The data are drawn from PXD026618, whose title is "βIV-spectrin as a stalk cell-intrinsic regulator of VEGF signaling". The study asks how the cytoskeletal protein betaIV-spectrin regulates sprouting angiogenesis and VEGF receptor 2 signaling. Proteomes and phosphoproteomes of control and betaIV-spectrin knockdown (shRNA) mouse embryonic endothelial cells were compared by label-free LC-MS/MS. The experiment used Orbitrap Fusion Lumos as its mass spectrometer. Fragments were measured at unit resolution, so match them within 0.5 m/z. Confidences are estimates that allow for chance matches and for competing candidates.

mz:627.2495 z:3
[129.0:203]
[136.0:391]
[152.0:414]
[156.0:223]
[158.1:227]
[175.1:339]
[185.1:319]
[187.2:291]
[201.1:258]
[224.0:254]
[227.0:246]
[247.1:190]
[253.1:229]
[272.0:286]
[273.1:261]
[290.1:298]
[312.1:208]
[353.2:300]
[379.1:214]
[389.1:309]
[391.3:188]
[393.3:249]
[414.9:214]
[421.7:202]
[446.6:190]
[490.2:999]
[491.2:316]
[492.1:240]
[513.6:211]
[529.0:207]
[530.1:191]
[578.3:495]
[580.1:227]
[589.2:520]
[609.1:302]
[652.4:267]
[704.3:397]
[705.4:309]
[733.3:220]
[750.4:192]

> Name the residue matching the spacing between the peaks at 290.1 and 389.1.
The interval measures 99.0 and matches valine (V), residue mass 99.1.

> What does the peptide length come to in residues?
Number of residues: 16.

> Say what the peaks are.
175.1: y1
290.1: y2
389.1: y3
490.2: y4
589.2: y5
704.3: y6
185.1: b2
272.0: y2-H2O
491.2: y4 M+1

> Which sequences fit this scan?
LAAQES[+79.9663]S[+79.9663]EAEDVTVDR
Posterior probability: 99%

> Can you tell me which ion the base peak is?
That's y4 at m/z 490.2, in other words the last 4 residues (TVDR), charge 1+.